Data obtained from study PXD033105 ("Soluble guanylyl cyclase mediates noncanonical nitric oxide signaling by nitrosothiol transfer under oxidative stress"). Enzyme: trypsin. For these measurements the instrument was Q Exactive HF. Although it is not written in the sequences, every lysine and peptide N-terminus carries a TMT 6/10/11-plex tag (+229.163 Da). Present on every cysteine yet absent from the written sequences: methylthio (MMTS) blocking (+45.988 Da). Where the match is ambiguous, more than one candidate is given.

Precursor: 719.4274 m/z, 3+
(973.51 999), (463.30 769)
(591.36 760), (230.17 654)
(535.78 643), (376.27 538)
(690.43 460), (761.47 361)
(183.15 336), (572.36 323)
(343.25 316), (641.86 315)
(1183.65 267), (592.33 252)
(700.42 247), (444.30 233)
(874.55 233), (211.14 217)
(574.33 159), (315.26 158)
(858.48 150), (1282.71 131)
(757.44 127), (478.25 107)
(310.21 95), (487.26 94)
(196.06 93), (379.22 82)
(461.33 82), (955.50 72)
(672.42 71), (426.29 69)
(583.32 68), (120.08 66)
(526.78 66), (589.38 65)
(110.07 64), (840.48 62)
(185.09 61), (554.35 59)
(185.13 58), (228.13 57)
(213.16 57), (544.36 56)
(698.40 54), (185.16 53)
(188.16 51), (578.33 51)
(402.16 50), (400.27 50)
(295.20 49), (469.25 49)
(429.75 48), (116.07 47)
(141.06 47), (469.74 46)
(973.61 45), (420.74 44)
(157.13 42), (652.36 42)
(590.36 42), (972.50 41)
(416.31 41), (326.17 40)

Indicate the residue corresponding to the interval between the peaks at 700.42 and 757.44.
The two peaks differ by 57.02; this matches glycine (G), residue mass 57.02.

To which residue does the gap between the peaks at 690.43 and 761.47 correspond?
The match is alanine (A): gap 71.04, residue mass 71.04.

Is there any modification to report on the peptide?
No modifications to list.

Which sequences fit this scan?
1) ITQQGTDPLVLAVQSK (very strong, 99%)

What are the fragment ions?
157.13 -> internal LA-CO, 183.15 -> internal PL-CO, 185.13 -> internal LA, 185.16 -> internal LV-CO, 211.14 -> internal PL, 213.16 -> internal LV, 228.13 -> internal VQ, 230.17 -> intact tag, 310.21 -> internal PLV, 315.26 -> a1, 326.17 -> internal DPL, 343.25 -> b1, 376.27 -> y1, 402.16 -> internal QGTD, 416.31 -> a2, 426.29 -> b2-H2O, 444.30 -> b2, 463.30 -> y2, 544.36 -> a3, 554.35 -> b3-H2O, 572.36 -> b3, 574.33 -> y3-NH3, 591.36 -> y3, 672.42 -> y4-H2O, 690.43 -> y4, 700.42 -> b4, 757.44 -> b5, 761.47 -> y5, 840.48 -> b6-H2O, 858.48 -> b6, 874.55 -> y6, 955.50 -> b7-H2O, 973.51 -> b7, 973.61 -> y7, 1183.65 -> b9, 1282.71 -> b10

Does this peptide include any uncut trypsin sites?
None were missed.